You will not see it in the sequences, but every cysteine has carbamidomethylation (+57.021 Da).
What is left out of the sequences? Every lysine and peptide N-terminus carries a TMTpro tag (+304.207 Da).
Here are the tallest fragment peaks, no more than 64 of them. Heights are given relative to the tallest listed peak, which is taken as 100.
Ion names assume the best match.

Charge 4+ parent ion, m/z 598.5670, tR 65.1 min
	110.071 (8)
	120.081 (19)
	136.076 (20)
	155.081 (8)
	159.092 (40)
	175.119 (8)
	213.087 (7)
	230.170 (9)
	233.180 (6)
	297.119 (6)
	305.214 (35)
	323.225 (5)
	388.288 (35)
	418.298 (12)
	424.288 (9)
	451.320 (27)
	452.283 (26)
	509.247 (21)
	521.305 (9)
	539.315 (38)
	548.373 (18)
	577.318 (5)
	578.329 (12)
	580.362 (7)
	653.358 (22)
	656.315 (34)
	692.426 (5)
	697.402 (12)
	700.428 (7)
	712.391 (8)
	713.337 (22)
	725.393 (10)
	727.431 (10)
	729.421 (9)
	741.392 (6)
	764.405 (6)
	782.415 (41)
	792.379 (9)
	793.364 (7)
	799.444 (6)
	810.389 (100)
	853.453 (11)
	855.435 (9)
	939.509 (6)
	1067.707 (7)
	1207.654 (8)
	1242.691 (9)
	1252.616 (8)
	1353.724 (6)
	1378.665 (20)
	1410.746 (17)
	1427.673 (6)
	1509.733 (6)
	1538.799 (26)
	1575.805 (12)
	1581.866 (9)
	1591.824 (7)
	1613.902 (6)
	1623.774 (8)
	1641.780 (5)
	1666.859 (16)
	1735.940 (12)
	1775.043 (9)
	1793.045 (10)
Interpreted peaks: 175.119 [y1 +R], 509.247 [y5], 656.315 [y6 +F], 713.337 [y7 +G], 810.389 [y8 +P], 1242.691 [y9 +K], 1538.799 [y12 +E[Dehydrated]GQ], 1666.859 [y14 +GA], 452.283 [b1 +F], 539.315 [b2 +S], 725.393 [b3 +W], 782.415 [b4 +G], 853.453 [b5 +A], 1581.866 [b9], 1735.940 [b11 +PG], 793.364 [y8-17], 1353.724 [y10-17], 1410.746 [y11-17], 1591.824 [y13-18], 521.305 [b2-18], 764.405 [b4-18], 424.288 [a1], 697.402 [a3], 155.081 [internal PG], 297.119 [internal E[Dehydrated]GQ], 729.421 [internal E[Dehydrated]GQK], 120.081 [imm. F], 136.076 [imm. Y], 159.092 [imm. W], 305.214 [tag ion]
Potential peptides:
1. FSWGAE[Dehydrated]GQKPGFGYGGR | 0.90
Mods: dehydration on E6 | Elemental formula: C99[13C]14H161N25[15N]4O28 | Theoretical neutral mass: 2390.2417 Da | Error: -1.2 ppm | Share of listed intensity explained: 63% | Organism: Rattus norvegicus | Neutral mass: 2390.239 Da | Residues the ladder does not order: E6-Q8, G13-G16

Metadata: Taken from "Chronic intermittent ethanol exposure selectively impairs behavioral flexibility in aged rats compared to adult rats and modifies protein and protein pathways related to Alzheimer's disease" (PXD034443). Organism of origin: Rattus norvegicus. Sample details: material: hippocampus; time: aged (70 weeks old at start); tmt mix: ethanol gavage and water gavage rats; fraction: 18. Protease for the digest: trypsin. The instrument in this experiment was Q Exactive HF.